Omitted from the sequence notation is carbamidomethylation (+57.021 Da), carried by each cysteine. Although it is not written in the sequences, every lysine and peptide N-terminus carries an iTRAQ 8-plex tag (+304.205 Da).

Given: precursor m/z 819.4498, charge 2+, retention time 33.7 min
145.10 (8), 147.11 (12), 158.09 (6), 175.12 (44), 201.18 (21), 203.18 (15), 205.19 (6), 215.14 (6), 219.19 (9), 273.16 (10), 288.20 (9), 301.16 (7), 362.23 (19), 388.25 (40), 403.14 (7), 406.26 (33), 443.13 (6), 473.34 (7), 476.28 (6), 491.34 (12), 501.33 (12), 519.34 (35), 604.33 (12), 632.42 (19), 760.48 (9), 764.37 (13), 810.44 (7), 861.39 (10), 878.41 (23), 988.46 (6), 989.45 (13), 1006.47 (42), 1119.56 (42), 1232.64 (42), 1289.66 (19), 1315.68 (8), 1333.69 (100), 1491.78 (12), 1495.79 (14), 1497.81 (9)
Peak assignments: 175.12 is y1 +R, 288.20 is y2 +I, 476.28 is y4 +ST, 764.37 is y7 +CGA, 878.41 is y8 +N, 1006.47 is y9 +Q, 1119.56 is y10 +I, 1232.64 is y11 +L, 406.26 is b1 +T, 519.34 is b2 +L, 632.42 is b3 +I, 760.48 is b4 +Q, 158.09 is y1-NH3, 861.39 is y8-NH3, 988.46 is y9-H2O, 989.45 is y9-NH3, 501.33 is b2-H2O, 491.34 is a2, 810.44 is precursor-H2O++, 215.14 is int. TI, 403.14 is int. QNC
Leading candidate: TLIQNCGASTIR
How sure: 0.99
Runners-up: nothing close
PTMs: only the fixed ones; Chemical formula: C61[13C]7H120N21[15N]O22S; Calculated mass: 1636.8873 Da; Precursor error: -1.4 ppm; Explained intensity: 54%; Measured neutral mass: 1636.885 Da; Stretches of unproven order: C6-A8, S9-T10

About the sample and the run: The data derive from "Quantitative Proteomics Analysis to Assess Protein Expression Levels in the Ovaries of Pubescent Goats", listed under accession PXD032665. This one is from Capra hircus. The sample: strain: Anhui white goat; material: ovary; itraq mix: prepubertal and pubertal ovaries. The sample was digested using trypsin. Instrument: Q Exactive HF.